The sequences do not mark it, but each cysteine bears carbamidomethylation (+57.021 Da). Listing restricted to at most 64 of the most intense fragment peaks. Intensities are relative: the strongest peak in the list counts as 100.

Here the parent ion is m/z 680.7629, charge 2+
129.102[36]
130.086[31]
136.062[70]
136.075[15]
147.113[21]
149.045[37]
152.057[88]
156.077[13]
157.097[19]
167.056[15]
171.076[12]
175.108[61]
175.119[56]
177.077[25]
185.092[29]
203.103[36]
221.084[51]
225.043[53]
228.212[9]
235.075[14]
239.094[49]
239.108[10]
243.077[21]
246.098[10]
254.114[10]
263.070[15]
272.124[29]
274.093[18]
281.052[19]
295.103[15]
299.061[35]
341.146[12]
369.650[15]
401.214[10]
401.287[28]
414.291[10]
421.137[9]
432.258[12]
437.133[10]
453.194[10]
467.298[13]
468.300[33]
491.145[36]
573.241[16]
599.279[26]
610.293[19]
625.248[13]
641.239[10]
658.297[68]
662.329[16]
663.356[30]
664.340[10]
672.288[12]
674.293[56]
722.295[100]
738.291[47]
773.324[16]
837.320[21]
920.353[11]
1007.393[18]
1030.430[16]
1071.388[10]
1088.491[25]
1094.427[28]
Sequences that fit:
1. TTSSM[Oxidation]DPGDMM[Oxidation]R (50%)
2. TTSSM[Oxidation]DPGDM[Oxidation]MR (50%)
From protein: MAP/microtubule affinity-regulating kinase 3 (MARK3, P27448) | Species: Homo sapiens | Neutral mass: 1359.511 Da
Identified fragments, taking the likeliest candidate:
175.108,a2+
175.119,y1+
185.092,b2-H2O+
203.103,b2+
272.124,b3-H2O+
437.133,int. SSM[Oxidation]D
453.194,y3+
625.248,y5+
658.297,y6-CH4SO+
722.295,y6+
773.324,y7-CH4SO+
837.320,y7+
920.353,y8-CH4SO+
1007.393,y9-CH4SO+
1071.388,y9+
1094.427,y10-CH4SO+

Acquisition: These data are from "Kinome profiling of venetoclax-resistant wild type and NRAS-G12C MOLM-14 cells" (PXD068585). In terms of species, the sample is from Homo sapiens. The study asks how acute myeloid leukemia cells become resistant to venetoclax and gilteritinib, with RAS pathway stimulation as the suspected cause. Kinome profiling by multiplexed kinase inhibitor bead enrichment compared MOLM-14 cells with wild type or G12C-mutant NRAS, either treatment-naive or venetoclax resistant. Sample details: strain: MOLM-14; material: cells; genotype: NRAS G12C; extract: multiplexed kinase inhibitor bead enrichment. Digestion: trypsin. Instrument and fragmentation method: Q Exactive HF, HCD.